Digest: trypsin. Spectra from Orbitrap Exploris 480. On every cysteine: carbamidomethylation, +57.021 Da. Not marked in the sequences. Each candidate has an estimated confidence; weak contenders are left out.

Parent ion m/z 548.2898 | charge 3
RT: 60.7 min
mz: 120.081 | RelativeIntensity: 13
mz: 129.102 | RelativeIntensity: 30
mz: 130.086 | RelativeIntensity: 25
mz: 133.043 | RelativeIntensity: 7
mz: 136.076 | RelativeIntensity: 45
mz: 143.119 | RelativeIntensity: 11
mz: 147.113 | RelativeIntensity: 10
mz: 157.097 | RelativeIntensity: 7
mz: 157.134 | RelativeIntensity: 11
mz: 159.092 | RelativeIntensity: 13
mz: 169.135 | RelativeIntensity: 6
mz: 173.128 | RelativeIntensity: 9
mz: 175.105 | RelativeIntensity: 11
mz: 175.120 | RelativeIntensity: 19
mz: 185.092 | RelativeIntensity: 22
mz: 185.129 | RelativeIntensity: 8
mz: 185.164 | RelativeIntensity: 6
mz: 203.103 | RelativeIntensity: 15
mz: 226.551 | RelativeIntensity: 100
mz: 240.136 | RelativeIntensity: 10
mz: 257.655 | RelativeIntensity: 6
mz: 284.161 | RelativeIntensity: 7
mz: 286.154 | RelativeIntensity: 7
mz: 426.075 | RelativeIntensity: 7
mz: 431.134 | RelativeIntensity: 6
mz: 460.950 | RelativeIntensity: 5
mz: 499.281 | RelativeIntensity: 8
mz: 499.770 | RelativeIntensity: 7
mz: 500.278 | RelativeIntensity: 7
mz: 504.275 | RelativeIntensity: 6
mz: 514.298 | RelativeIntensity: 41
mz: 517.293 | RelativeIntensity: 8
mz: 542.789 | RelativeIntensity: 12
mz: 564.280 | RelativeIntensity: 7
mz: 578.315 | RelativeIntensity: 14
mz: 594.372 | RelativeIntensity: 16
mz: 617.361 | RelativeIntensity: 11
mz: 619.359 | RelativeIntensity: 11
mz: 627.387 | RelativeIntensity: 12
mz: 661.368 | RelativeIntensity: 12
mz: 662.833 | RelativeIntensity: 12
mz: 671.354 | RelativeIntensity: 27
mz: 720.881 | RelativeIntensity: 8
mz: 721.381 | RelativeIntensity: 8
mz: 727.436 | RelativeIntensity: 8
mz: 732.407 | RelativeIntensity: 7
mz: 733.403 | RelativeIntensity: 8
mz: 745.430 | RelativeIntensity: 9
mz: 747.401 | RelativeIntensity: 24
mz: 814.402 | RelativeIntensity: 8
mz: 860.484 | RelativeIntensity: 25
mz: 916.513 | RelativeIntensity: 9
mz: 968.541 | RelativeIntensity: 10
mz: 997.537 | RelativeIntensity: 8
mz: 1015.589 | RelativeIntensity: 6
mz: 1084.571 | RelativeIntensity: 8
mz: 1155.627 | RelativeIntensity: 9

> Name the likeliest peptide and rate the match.
TTVWASHLSDELKR
Assignment confidence: 0.99

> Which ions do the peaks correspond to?
175.120 → y1
747.401 → y6
860.484 → y7
997.537 → y8
499.281 → y8++
1084.571 → y9
542.789 → y9++
1155.627 → y10
578.315 → y10++
671.354 → y11++
720.881 → y12++
203.103 → b2
662.833 → y11-NH3++
185.092 → b2-H2O
284.161 → b3-H2O
175.105 → a2
159.092 → imm W
721.381 → y12++ 13C

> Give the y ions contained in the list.
y1, y6, y7, y8, y9, y10, y11 and y12.

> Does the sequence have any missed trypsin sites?
Cleavage was missed after K13, for a total of 1.

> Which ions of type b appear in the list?
b2.

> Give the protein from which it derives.
Large ribosomal subunit protein uL3 (DAEQUDRAFT_706973, A0A165S6Q8, Daedalea quercina), residues 103 to 116 (not unique: other genes encoding it, 1).